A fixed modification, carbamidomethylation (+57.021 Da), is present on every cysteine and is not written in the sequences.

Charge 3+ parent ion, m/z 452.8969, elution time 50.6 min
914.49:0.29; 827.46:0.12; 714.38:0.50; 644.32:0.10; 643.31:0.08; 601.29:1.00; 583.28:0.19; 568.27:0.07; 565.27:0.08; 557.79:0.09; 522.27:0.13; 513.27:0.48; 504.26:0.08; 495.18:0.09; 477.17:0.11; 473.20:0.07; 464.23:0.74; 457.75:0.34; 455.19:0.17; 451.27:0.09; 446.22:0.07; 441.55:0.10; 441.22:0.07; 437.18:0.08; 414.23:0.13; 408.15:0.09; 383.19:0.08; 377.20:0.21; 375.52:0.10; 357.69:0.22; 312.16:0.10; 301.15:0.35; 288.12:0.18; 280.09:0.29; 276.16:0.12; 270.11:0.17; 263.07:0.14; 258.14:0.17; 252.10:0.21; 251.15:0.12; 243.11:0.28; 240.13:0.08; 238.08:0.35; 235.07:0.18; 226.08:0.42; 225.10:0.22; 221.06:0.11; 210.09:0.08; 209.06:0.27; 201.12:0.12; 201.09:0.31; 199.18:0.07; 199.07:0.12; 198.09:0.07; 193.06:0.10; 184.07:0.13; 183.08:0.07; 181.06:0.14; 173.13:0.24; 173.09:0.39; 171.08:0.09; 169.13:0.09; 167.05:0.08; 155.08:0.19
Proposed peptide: NQAESLIHSTEK, confident, 99%
Modifications: none
Calculated monoisotopic mass: 1355.6681 Da
Matched intensity: 66%
Species: Ruegeria pomeroyi
Fragment annotation:
914.49:0.29 y8; 827.46:0.12 y7; 714.38:0.50 y6; 644.32:0.10 unknown; 643.31:0.08 unknown; 601.29:1.00 y5; 583.28:0.19 y5-H2O; 568.27:0.07 unknown; 565.27:0.08 unknown; 557.79:0.09 y10++; 522.27:0.13 y9++; 513.27:0.48 y9-H2O++; 504.26:0.08 unknown; 495.18:0.09 unknown; 477.17:0.11 unknown; 473.20:0.07 unknown; 464.23:0.74 y4; 457.75:0.34 y8++; 455.19:0.17 int(HSTE); 451.27:0.09 int(SLIH); 446.22:0.07 y4-H2O; 441.55:0.10 unknown; 441.22:0.07 unknown; 437.18:0.08 unknown; 414.23:0.13 y7++; 408.15:0.09 unknown; 383.19:0.08 unknown; 377.20:0.21 y3; 375.52:0.10 unknown; 357.69:0.22 y6++; 312.16:0.10 unknown; 301.15:0.35 y5++; 288.12:0.18 int(AES); 280.09:0.29 unknown; 276.16:0.12 y2; 270.11:0.17 int(AES-H2O); 263.07:0.14 unknown; 258.14:0.17 y2-H2O; 252.10:0.21 unknown; 251.15:0.12 int(IH); 243.11:0.28 b2; 240.13:0.08 unknown; 238.08:0.35 unknown; 235.07:0.18 unknown; 226.08:0.42 b2-NH3; 225.10:0.22 b2-H2O; 221.06:0.11 unknown; 210.09:0.08 unknown; 209.06:0.27 unknown; 201.12:0.12 int(SL); 201.09:0.31 int(AE); 199.18:0.07 unknown; 199.07:0.12 unknown; 198.09:0.07 unknown; 193.06:0.10 unknown; 184.07:0.13 unknown; 183.08:0.07 int(AE-H2O); 181.06:0.14 unknown; 173.13:0.24 int(SL-CO); 173.09:0.39 int(AE-CO); 171.08:0.09 unknown; 169.13:0.09 unknown; 167.05:0.08 unknown; 155.08:0.19 unknown

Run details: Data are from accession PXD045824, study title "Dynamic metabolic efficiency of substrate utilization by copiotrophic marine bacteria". The study's record names Alteromonas macleodii and Ruegeria pomeroyi DSS-3. Sample details: strain: DSS-3; material: cells; medium: glucose + acetate. Digestion of the proteins employed trypsin. The spectra were recorded on Orbitrap Fusion.